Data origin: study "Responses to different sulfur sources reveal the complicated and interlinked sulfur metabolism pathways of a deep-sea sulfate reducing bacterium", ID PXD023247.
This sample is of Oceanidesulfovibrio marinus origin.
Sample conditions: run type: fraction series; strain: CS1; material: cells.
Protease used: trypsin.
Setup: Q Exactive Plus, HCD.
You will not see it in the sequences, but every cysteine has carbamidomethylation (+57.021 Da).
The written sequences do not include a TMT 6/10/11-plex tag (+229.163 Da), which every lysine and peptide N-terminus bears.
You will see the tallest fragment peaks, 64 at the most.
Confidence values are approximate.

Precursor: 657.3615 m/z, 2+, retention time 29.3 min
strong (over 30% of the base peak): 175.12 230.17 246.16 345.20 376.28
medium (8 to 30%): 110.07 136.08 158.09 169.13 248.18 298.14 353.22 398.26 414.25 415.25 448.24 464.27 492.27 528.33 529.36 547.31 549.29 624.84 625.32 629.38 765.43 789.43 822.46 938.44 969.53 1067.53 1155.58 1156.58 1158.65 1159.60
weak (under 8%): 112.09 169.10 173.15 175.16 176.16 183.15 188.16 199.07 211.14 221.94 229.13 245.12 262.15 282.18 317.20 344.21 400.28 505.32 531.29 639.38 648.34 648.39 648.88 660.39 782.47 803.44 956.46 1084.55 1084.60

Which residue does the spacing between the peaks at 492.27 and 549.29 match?
That is a gap of 57.02, so it matches glycine (G) (residue mass 57.02).

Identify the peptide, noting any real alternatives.
DFGPYEK 0.99

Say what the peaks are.
y1 = 376.28; y2 = 505.32; y4 = 765.43; y5 = 822.46; y6 = 969.53; b1 = 345.20; b2 = 492.27; b3 = 549.29; b6 = 938.44; a1 = 317.20; a2 = 464.27; imm(Y) = 136.08; intact tag = 230.17